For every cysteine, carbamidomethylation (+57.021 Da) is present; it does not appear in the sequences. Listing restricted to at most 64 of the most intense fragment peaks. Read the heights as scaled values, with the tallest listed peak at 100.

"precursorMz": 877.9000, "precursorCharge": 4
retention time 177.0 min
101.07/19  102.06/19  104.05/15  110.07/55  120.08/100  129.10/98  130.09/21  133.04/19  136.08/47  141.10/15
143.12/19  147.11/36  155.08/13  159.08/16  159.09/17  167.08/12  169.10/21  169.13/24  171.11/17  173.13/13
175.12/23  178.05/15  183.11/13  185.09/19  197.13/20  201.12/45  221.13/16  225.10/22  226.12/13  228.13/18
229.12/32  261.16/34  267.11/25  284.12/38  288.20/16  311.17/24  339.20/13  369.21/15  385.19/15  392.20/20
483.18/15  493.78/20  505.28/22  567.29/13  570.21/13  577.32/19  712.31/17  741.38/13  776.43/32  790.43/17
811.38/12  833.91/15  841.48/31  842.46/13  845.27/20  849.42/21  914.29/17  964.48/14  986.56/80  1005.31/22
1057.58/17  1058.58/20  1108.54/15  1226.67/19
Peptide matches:
- HESESCDCLQGFQIVHSLGGGTGSGMGTLLMNK via the M+1 peak [85%]
Mods: only the fixed ones
Bonds covered: 11 of 32
Source protein: Tubulin beta-1 chain (TUBB1, Q9H4B7)
Position in protein: 122-154
Neutral mass: 3507.571 Da (M+1 peak)
Order taken from the database: H1-E2, S3-E4, C6-D7, L9-T22, G23-M26, G27-L29
Peaks accounted for:
  101.07 immonium Q
  102.06 immonium E
  104.05 immonium M
  110.07 immonium H
  120.08 immonium F
  129.10 y1-H2O
  130.09 y1-NH3
  133.04 immonium C(cam)
  147.11 y1
  228.13 internal LGG
  261.16 y2
  267.11 b2
  392.20 y3
  483.18 b4
  505.28 y4
  570.21 b5
  776.43 y7
  845.27 b7
  1005.31 b8
  1108.54 y11

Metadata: The sample material stems from Homo sapiens. Recorded for this sample: material: peripheral blood mononuclear cells; treatment: inflammatory stimulation plus dexamethasone; extract: cytoplasmic proteins. Protein digestion was performed with trypsin. Fragmentation | HCD.